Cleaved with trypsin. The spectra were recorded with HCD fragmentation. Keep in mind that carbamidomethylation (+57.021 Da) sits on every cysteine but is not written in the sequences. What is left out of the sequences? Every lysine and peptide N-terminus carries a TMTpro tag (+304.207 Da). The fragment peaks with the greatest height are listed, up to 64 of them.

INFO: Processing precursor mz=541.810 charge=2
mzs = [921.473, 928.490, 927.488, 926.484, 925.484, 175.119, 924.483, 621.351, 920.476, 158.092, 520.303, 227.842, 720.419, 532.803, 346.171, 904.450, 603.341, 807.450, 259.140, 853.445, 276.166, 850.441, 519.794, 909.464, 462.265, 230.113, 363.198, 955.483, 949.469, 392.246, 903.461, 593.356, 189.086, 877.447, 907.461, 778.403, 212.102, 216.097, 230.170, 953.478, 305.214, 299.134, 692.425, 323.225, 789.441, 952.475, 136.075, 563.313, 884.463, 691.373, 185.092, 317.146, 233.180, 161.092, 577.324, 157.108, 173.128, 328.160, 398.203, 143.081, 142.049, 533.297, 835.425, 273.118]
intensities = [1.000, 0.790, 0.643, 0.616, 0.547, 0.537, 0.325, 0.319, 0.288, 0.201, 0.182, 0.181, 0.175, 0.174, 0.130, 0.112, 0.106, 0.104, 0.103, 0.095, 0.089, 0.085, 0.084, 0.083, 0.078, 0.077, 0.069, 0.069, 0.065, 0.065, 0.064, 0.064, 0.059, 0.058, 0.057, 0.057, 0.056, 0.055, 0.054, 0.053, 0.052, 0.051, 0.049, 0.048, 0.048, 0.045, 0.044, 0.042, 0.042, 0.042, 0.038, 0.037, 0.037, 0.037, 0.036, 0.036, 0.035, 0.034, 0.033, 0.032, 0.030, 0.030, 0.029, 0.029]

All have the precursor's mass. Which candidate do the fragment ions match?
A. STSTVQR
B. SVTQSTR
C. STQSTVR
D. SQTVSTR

Selected: D, SQTVSTR.

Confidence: very high, 99%
Assigned peaks:
mz,ion
175.12,y1
276.17,y2
363.20,y3
462.27,y4
563.31,y5
691.37,y6
392.25,b1
520.30,b2
621.35,b3
720.42,b4
807.45,b5
157.11,y1-H2O
158.09,y1-NH3
259.14,y2-NH3
346.17,y3-NH3
603.34,b3-H2O
789.44,b5-H2O
593.36,a3
692.43,a4
532.80,p-H2O^2+
533.30,p-NH3^2+
305.21,intact tag